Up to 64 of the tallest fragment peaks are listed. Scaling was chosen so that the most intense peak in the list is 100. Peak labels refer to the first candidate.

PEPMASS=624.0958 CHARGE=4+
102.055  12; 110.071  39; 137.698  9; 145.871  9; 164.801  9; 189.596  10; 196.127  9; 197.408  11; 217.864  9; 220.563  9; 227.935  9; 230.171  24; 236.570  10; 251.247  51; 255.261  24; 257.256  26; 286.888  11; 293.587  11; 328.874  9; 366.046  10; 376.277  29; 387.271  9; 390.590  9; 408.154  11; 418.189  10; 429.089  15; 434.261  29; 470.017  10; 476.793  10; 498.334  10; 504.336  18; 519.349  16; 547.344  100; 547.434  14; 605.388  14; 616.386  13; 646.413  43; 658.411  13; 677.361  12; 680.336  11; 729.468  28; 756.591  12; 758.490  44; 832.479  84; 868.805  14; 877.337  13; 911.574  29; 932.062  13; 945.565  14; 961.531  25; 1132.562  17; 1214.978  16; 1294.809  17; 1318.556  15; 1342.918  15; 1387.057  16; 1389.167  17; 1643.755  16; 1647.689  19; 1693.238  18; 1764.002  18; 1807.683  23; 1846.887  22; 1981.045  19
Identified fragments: 547.344 is b_3; 832.479 is b_6; 646.413 is b_4; 110.071 is imm(H); 376.277 is y_1; 434.261 is b_2; 961.531 is y_7-H2O; 230.171 is whole tag; 504.336 is y_2; 519.349 is a_3; 605.388 is y_3; 945.565 is b_7; 658.411 is y_4-H2O; 102.055 is imm(E)
Matches:
1. [+229.1629]-FGIVEGLMTTVHAMTATQK[+229.1629] (0.90)
PTMs: a TMT 6/10/11-plex tag on the N-terminus and a TMT 6/10/11-plex tag on K19
Error: +0.2 ppm
Share of listed intensity explained: 37%
Bond coverage: 8 of 18
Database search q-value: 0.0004
Observed mass: 2492.354 Da
Stretches of unproven order: F1-G2, E5-G6, M8-A16

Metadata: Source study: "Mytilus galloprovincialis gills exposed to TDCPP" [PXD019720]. The sample material stems from Mytilus galloprovincialis. Conditions of this sample: run type: fraction series; material: gills; mixed conditions: control, solvent control (acetone) and TDCPP 10 µg/L at 7 and 28 days; extract: high pH reversed-phase peptide fraction; fraction: fraction 8. The enzyme used for digestion was trypsin. The instrument used was LTQ Orbitrap Elite.